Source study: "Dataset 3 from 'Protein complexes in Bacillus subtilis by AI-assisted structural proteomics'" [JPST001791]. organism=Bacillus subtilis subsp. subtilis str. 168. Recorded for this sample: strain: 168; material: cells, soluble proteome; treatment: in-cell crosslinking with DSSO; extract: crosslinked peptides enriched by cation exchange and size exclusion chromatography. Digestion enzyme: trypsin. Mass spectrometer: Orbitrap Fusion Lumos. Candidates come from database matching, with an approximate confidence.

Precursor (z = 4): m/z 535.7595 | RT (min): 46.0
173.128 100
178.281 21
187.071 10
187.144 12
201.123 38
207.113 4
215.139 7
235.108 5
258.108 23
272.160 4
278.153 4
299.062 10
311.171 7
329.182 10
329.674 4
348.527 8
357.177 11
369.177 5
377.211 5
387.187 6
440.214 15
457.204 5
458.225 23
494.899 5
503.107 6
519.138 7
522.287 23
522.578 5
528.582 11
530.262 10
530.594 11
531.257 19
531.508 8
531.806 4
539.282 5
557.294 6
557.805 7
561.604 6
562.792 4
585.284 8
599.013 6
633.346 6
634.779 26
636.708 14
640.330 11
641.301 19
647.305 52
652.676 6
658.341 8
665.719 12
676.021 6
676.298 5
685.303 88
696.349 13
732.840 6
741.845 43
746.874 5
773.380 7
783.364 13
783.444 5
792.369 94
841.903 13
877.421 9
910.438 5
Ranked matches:
* SIADAVTLTNDEHGVAHMMK | 99%
Modified residues: none; Formula: C89H146N26O31S2; Matched intensity: 76%; Protein match: Phosphatase YwpJ (ywpJ, P94592); Precursor neutral mass: 2139.009 Da; Residues whose order the peaks leave open: S1-I2, N10-E12, G14-M18, M19-K20
Peaks accounted for: a(2) = 173.128, AD internal = 187.071, TL-CO internal = 187.144, b(2) = 201.123, TL internal = 215.139, ADA internal = 258.108, b(3) = 272.160, y(2) = 278.153, LTN-H2O internal = 311.171, LTN internal = 329.182, ADAV internal = 357.177, b(4)-H2O = 369.177, b(4) = 387.187, b(5)-H2O = 440.214, y(12)+++ = 457.204, b(5) = 458.225, y(13)+++ = 494.899, y(14)+++ = 528.582, precursor-H2O++++ = 531.257, precursor-NH3++++ = 531.508, b(6)-H2O = 539.282, b(6) = 557.294, y(15)+++ = 561.604, y(16)+++ = 585.284, y(11)++ = 634.779, b(7)-H2O = 640.330, y(18)+++ = 647.305, b(7) = 658.341, y(12)-H2O++ = 676.298, y(12)++ = 685.303, y(13)-H2O++ = 732.840, y(13)++ = 741.845, y(7) = 773.380, y(14)-H2O++ = 783.364, y(14)++ = 792.369, y(15)++ = 841.903, y(16)++ = 877.421, y(8) = 910.438